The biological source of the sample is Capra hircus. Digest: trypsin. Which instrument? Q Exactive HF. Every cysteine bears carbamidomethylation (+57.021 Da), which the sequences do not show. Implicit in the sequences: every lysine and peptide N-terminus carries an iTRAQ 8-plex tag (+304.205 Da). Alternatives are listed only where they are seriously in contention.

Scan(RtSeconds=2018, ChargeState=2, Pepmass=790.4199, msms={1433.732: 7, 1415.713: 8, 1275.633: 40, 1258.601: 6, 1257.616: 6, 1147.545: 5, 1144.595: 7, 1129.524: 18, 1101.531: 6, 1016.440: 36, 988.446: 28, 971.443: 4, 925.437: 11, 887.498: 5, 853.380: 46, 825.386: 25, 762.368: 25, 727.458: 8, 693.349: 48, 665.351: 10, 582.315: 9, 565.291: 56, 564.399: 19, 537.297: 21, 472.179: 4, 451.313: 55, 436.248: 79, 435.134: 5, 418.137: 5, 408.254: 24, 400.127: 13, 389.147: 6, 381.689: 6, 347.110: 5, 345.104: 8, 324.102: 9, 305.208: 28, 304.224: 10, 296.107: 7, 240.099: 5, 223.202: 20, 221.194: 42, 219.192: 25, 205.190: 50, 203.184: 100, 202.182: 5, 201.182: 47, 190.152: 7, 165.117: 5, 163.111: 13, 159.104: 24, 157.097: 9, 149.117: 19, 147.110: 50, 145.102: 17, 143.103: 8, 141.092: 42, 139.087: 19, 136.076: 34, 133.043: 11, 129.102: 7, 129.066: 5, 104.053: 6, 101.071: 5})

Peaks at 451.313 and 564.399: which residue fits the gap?
The peaks are 113.086 apart, matching leucine or isoleucine (L/I) with residue mass 113.084.

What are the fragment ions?
y1 = 451.313, y2 = 564.399, y3 = 727.458, y4 = 887.498, y6 = 1144.595, b1 = 436.248, b2 = 565.291, b3 = 693.349, b4 = 853.380, b5 = 1016.440, b6 = 1129.524, a1 = 408.254, a2 = 537.297, a3 = 665.351, a4 = 825.386, a5 = 988.446, a6 = 1101.531, int EQC-H2O = 400.127, int EQC = 418.137, immonium Q = 101.071, immonium M = 104.053, immonium C(cam) = 133.043, immonium Y = 136.076, whole tag = 305.208

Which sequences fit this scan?
MEQCYLK (confidence 0.99)

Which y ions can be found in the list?
y1, y2, y3, y4 and y6.

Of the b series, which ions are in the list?
b1, b2, b3, b4, b5 and b6.